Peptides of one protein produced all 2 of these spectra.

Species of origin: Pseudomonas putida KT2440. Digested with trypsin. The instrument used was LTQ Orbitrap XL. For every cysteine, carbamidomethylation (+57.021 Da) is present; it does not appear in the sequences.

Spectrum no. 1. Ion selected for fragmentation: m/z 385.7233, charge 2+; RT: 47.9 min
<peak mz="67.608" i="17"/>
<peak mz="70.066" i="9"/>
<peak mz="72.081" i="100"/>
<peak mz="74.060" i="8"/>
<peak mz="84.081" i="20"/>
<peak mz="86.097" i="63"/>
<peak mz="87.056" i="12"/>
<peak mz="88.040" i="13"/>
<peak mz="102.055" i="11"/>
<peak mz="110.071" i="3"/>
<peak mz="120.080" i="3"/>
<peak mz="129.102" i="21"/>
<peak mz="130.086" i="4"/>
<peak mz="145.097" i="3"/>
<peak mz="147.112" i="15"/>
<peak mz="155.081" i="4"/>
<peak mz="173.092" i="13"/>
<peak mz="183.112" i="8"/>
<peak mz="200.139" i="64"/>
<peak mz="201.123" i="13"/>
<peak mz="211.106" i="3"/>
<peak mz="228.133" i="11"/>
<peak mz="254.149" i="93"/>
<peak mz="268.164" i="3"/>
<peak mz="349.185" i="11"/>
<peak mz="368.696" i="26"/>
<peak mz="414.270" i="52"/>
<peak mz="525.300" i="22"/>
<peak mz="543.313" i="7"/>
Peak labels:
ion	m/z
immonium V	72.08
a2	200.14
immonium L/I	86.10
y4	414.27
y5-H2O	525.30
y1-H2O	129.10
immonium K-NH3	84.08
y1	147.11
a1	87.06
b2	228.13
immonium E	102.06
immonium P	70.07
y5	543.31
y1-NH3	130.09
b2-NH3	211.11
internal-PAV	268.16
Candidate: NLEPAVK - 85%

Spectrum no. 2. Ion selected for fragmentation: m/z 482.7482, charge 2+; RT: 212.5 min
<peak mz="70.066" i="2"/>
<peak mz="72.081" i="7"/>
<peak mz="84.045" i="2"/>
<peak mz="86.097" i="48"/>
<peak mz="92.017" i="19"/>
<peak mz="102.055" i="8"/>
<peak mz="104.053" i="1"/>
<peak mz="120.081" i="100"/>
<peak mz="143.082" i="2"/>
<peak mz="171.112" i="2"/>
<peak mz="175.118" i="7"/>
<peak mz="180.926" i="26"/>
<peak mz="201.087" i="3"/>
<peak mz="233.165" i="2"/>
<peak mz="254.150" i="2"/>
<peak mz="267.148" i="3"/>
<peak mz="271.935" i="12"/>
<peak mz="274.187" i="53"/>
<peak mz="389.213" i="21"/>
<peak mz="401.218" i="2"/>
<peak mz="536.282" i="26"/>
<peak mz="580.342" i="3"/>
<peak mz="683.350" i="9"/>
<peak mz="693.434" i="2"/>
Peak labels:
ion	m/z
immonium F	120.08
y2	274.19
immonium L/I	86.10
y4	536.28
y3	389.21
y5	683.35
y1	175.12
immonium V	72.08
a1	84.05
a3	254.15
internal-GL	171.11
Candidate: [-17.0265]-QGLFFDVR - 99%

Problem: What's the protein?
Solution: Uncharacterized protein (PP_1246, Q88NG3).

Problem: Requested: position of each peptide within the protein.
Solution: NLEPAVK (291-297), QGLFFDVR (417-424).

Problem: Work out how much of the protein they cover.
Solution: The coverage comes to 15 of 619 residues, or 2%.